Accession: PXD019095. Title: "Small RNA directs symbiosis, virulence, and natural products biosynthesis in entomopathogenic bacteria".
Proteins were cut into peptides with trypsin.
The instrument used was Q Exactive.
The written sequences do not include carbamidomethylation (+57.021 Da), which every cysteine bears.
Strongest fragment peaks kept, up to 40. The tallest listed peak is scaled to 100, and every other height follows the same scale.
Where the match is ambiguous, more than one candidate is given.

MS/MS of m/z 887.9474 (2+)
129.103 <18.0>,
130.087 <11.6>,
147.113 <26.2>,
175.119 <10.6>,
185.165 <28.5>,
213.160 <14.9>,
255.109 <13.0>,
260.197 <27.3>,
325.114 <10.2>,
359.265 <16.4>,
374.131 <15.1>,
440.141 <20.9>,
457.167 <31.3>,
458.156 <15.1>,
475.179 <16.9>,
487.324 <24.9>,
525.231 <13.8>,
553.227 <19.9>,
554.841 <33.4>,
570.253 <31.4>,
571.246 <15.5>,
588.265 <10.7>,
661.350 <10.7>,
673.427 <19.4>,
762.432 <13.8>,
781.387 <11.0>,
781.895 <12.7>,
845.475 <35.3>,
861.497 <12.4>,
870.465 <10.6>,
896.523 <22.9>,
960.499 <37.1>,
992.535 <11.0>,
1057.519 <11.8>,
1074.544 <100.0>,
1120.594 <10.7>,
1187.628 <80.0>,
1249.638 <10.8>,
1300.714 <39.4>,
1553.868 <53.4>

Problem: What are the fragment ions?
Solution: y1 +K 147.113 | y2 +I 260.197 | y3 +V 359.265 | y4 +Q 487.324 | y6 +SV 673.427 | y8 +GD 845.475 | y9 +D 960.499 | y10 +N 1074.544 | y11 +L 1187.628 | y12 +L 1300.714 | b4 374.131 | b5 +T 475.179 | b6 +L 588.265 | y1-H2O 129.103 | y1-NH3 130.087 | y10-NH3 1057.519 | b5-H2O 457.167 | b5-NH3 458.156 | b6-H2O 570.253 | internal VI-CO 185.165 | internal VI 213.160

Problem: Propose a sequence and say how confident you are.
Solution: DSNGTLLNDGDSVQVIK
Probability correct: 0.99

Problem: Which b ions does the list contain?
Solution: b4, b5 and b6.